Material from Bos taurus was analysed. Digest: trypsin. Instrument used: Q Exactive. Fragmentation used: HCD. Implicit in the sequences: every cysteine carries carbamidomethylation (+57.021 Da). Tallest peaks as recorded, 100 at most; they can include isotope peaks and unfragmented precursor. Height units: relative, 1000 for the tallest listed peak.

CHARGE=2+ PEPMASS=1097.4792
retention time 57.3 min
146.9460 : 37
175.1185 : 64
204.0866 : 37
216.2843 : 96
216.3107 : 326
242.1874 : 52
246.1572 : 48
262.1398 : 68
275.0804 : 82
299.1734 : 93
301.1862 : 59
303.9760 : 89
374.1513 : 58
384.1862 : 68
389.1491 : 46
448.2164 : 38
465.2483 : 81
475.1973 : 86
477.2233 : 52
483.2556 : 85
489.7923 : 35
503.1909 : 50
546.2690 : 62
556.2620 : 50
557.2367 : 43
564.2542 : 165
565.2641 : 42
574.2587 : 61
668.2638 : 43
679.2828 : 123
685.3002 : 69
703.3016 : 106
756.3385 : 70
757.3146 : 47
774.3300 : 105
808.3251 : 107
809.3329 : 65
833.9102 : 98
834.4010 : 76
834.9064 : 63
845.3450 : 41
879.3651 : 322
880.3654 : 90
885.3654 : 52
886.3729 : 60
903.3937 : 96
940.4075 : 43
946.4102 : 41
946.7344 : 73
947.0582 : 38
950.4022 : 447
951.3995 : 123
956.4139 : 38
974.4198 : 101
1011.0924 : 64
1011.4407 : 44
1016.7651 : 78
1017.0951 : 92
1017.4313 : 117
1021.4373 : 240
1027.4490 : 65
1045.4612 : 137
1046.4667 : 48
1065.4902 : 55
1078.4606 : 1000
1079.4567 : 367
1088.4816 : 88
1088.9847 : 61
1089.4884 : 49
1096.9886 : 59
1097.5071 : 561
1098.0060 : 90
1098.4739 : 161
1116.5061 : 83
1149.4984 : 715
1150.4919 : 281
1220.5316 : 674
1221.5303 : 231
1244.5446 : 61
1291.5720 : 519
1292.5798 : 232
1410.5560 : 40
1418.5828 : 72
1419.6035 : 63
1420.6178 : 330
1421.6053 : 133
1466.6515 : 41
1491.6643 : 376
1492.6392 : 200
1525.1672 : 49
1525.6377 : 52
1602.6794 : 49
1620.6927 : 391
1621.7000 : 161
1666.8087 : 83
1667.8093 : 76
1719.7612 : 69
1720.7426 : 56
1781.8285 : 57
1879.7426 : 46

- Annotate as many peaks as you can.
  * 175.1185 = y1
* 246.1572 = y2
* 477.2233 = y4
* 564.2542 = y5
* 679.2828 = y6
* 808.3251 = y7
* 879.3651 = y8
* 950.4022 = y9
* 1021.4373 = y10
* 1078.4606 = y11
* 1149.4984 = y12
* 1220.5316 = y13
* 1291.5720 = y14
* 1420.6178 = y15
* 1491.6643 = y16
* 1620.6927 = y17
* 1719.7612 = y18
* 940.4075 = y19²⁺
* 475.1973 = b4
* 574.2587 = b5
* 703.3016 = b6
* 903.3937 = b8
* 974.4198 = b9
* 1045.4612 = b10
* 1116.5061 = b11
* 1244.5446 = b13
* 1602.6794 = y17-H2O
* 556.2620 = b5-H2O
* 557.2367 = b5-NH3
* 685.3002 = b6-H2O
* 756.3385 = b7-H2O
* 757.3146 = b7-NH3
* 885.3654 = b8-H2O
* 886.3729 = b8-NH3
* 956.4139 = b9-H2O
* 1027.4490 = b10-H2O
* 546.2690 = a5
* 1088.4816 = prec-H2O²⁺
* 275.0804 = NC internal
* 374.1513 = NCV internal
* 389.1491 = CVE internal
* 503.1909 = NCVE internal
* 809.3329 = y7 iso1
* 880.3654 = y8 iso1
* 951.3995 = y9 iso1
* 1046.4667 = b10 iso1
* 1079.4567 = y11 iso1
* 1088.9847 = prec-H2O²⁺ iso1
* 1089.4884 = prec-H2O²⁺ iso2
* 1150.4919 = y12 iso1
* 1221.5303 = y13 iso1
* 1292.5798 = y14 iso1
* 1621.7000 = y17 iso1

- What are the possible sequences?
  SLNCVEAEAAAGAAAEDSCAAR - near certain

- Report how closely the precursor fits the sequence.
  Using the theoretical m/z of 1097.4786, one obtains an error of +0.5 ppm.

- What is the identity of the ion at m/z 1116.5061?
  m/z 1116.5061, ion b11, the first 11 residues (SLNCVEAEAAA), charge 1+.